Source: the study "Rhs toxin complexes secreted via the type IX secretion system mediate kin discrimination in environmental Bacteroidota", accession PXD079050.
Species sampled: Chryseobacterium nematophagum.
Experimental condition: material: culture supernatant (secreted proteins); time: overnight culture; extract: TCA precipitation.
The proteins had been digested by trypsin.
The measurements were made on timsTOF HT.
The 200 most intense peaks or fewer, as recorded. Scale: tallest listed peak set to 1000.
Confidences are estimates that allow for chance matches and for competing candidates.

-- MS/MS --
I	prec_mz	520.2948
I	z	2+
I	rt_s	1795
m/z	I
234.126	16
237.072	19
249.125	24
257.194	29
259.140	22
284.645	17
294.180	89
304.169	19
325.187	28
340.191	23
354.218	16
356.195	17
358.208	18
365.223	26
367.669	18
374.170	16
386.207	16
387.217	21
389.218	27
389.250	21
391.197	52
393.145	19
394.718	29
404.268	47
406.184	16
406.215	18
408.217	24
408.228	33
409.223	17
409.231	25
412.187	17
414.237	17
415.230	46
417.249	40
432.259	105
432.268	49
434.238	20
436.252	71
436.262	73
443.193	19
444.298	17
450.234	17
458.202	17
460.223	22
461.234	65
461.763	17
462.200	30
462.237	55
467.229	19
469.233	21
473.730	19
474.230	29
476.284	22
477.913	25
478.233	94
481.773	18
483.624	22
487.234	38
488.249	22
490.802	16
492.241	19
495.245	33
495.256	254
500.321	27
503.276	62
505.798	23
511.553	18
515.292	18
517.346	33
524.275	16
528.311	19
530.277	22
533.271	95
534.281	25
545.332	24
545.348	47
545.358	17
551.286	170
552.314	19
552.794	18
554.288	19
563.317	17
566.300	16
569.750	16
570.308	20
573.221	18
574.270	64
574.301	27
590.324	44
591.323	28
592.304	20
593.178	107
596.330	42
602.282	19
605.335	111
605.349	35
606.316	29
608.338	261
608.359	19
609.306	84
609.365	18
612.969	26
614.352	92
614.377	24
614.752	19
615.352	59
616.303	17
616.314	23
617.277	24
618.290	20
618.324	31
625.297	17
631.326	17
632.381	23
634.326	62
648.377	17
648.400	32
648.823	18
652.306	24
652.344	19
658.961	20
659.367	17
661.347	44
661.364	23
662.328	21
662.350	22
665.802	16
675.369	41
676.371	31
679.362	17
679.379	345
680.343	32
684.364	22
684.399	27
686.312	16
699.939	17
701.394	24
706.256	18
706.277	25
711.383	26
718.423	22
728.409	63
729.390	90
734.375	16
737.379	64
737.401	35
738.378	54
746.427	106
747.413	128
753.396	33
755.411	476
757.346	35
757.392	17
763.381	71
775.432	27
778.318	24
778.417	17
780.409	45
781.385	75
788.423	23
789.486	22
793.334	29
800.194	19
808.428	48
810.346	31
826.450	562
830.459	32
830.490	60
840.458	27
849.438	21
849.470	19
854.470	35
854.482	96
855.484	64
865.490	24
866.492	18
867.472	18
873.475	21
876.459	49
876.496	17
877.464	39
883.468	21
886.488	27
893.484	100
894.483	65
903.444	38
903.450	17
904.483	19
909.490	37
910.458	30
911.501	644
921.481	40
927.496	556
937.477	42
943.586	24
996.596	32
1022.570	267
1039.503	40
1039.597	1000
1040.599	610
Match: KGVFISNFK
Match confidence: 0.90
Modifications: none; Chemical formula: C50H78N12O12; Calculated mass: 1038.5862 Da; Error: -10.7 ppm; Explained intensity: 42%; Bond coverage: 8 of 8; Neutral mass: 1038.575 Da
Fragment matches:
| m/z | ion |
|---|---|
| 294.180 | y2 |
| 408.228 | y3 |
| 495.256 | y4 |
| 608.338 | y5 |
| 755.411 | y6 |
| 854.482 | y7 |
| 911.501 | y8 |
| 432.259 | b4 |
| 545.348 | b5 |
| 632.381 | b6 |
| 746.427 | b7 |
| 893.484 | b8 |
| 391.197 | y3-NH3 |
| 478.233 | y4-NH3 |
| 590.324 | y5-H2O |
| 737.401 | y6-H2O |
| 415.230 | b4-NH3 |
| 528.311 | b5-NH3 |
| 614.377 | b6-H2O |
| 728.409 | b7-H2O |
| 729.390 | b7-NH3 |
| 876.459 | b8-NH3 |
| 257.194 | a3 |
| 404.268 | a4 |
| 718.423 | a7 |
| 865.490 | a8 |
| 1039.597 | precursor |
| 304.169 | internal GVF |
| 417.249 | internal GVFI |
| 462.237 | internal FISN |
| 591.323 | y5-H2O M+1 |
| 855.484 | y7 M+1 |
| 866.492 | a8 M+1 |
| 877.464 | b8-NH3 M+1 |
| 894.483 | b8 M+1 |
| 1040.599 | precursor M+1 |
Likely co-fragmented peptide: ITFKDAAFK [z=2] - y5 551.286, b5 605.335, b6 676.371, y6 679.379, y7 826.450, y8 927.496